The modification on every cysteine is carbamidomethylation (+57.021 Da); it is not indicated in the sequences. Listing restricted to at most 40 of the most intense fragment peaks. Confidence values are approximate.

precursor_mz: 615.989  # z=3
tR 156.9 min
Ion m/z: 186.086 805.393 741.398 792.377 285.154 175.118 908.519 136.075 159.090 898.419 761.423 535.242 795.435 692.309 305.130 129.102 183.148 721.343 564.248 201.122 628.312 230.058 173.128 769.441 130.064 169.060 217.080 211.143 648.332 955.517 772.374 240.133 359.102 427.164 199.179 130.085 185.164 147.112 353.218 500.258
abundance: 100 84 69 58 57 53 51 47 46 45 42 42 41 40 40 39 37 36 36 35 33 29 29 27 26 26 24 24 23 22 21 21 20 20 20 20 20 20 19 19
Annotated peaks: 175.118 (y1+ +R), 564.248 (y4+ +QM[Oxidation]N), 692.309 (y5+ +Q), 805.393 (y6+ +L), 186.086 (b2+ +AN), 285.154 (b3+ +V), 628.312 (y5-CH4SO+), 741.398 (y6-CH4SO+), 169.060 (b2-NH3+)
Candidate peptides: {"ANVISELNSILQQM[Oxidation]NR": "90%"}
Mods: oxidation on M14
Monoisotopic mass: 1844.9414 Da
Matched intensity: 34%
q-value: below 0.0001
From protein: SH3 and multiple ankyrin repeat domains protein 2 (Shank2, Q80Z38)
Position in protein: 1246-1261
Organism: Mus musculus
Neutral mass: 1844.945 Da

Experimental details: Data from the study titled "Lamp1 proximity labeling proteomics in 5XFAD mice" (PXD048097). The material is from Mus musculus. Sample details: treatment: proximity labeling with Lamp1 bait. Proteins were proteolysed with trypsin. Peptides were fragmented with HCD and the spectra were recorded on Q Exactive.